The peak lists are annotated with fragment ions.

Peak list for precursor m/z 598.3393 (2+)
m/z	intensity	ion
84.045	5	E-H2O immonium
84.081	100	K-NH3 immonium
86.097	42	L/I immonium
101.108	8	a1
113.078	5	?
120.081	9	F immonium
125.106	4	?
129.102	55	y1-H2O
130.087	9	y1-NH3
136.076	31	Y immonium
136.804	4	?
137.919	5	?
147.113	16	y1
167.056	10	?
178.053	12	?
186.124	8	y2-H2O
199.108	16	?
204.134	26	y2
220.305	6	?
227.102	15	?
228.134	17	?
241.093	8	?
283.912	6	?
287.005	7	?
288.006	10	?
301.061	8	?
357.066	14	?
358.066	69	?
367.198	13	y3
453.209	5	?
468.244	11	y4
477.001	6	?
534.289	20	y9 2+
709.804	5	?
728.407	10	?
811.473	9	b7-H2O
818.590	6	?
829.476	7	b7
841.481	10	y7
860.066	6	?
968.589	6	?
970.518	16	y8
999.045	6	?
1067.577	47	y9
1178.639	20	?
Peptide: KPELFLTYGK - almost certain, 99%
Formula: C58H90N12O15
Matched intensity: 61%
Cleavages seen: 7 of 9
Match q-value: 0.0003

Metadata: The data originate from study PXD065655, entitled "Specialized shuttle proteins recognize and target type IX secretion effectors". Sampled organism(s): Flavobacterium johnsoniae. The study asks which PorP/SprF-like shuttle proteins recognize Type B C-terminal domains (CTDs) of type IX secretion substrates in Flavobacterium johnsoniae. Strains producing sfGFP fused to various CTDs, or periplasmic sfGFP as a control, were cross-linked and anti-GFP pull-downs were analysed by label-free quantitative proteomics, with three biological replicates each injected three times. Conditions of this sample: strain: CJ1827 (streptomycin-resistant derivative of ATCC 17061); material: cell lysate; medium: Casitone Yeast Extract (CYE); extract: anti-GFP co-immunoprecipitation after DSSO cross-linking. Digestion enzyme: trypsin. The spectra were recorded on Q Exactive Plus. Note that fragments of known charge are reported as if singly charged.